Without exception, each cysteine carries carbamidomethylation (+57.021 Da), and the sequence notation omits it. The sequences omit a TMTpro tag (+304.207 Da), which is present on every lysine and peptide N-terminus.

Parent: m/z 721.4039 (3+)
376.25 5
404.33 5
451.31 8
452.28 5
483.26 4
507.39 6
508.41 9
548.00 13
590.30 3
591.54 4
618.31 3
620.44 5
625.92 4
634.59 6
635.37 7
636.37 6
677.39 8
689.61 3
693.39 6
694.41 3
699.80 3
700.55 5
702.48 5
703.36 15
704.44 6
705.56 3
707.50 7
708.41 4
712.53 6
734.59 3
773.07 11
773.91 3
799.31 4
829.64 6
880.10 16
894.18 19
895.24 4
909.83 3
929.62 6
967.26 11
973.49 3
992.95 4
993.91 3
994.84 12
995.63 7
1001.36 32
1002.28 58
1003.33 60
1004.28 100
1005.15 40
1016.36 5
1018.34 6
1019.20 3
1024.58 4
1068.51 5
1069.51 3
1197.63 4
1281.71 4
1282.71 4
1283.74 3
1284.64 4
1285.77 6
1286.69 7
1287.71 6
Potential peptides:
- VKEESSYILESNR 90%
Chemical formula: C82[13C]14H158N20[15N]4O31 | Calculated monoisotopic mass: 2161.1876 Da | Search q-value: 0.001 | From protein: Protein RUFY3 (RUFY3, Q7L099) | Residues: 316-328 | Organism: Homo sapiens | Neutral mass: 2161.190 Da | Stretches of unproven order: K2-E3, S5-I8, S11-N12
Identified fragments:
376.25 5 n/a
404.33 5 b1
451.31 8 n/a
452.28 5 n/a
483.26 4 n/a
507.39 6 n/a
508.41 9 n/a
548.00 13 b4 2+
590.30 3 n/a
591.54 4 n/a
618.31 3 y5
620.44 5 n/a
625.92 4 n/a
634.59 6 n/a
635.37 7 n/a
636.37 6 n/a
677.39 8 n/a
689.61 3 n/a
693.39 6 n/a
694.41 3 n/a
699.80 3 n/a
700.55 5 n/a
702.48 5 n/a
703.36 15 n/a
704.44 6 n/a
705.56 3 n/a
707.50 7 n/a
708.41 4 n/a
712.53 6 n/a
734.59 3 n/a
773.07 11 b8 2+
773.91 3 n/a
799.31 4 n/a
829.64 6 b9 2+
880.10 16 y12 2+
894.18 19 b10 2+
895.24 4 n/a
909.83 3 n/a
929.62 6 n/a
967.26 11 n/a
973.49 3 n/a
992.95 4 n/a
993.91 3 n/a
994.84 12 b12 2+
995.63 7 n/a
1001.36 32 n/a
1002.28 58 n/a
1003.33 60 n/a
1004.28 100 n/a
1005.15 40 n/a
1016.36 5 n/a
1018.34 6 n/a
1019.20 3 n/a
1024.58 4 n/a
1068.51 5 y9
1069.51 3 y9 isotope
1197.63 4 y10
1281.71 4 n/a
1282.71 4 n/a
1283.74 3 n/a
1284.64 4 n/a
1285.77 6 n/a
1286.69 7 n/a
1287.71 6 n/a

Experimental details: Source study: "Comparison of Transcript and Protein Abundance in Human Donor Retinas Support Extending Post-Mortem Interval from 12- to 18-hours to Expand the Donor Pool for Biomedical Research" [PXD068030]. The sample was sourced from Homo sapiens. Peptides were produced with trypsin as the protease. Acquisition details: instrument Orbitrap Eclipse, fragmentation CID. Fragment m/z values are accurate only to about 0.5.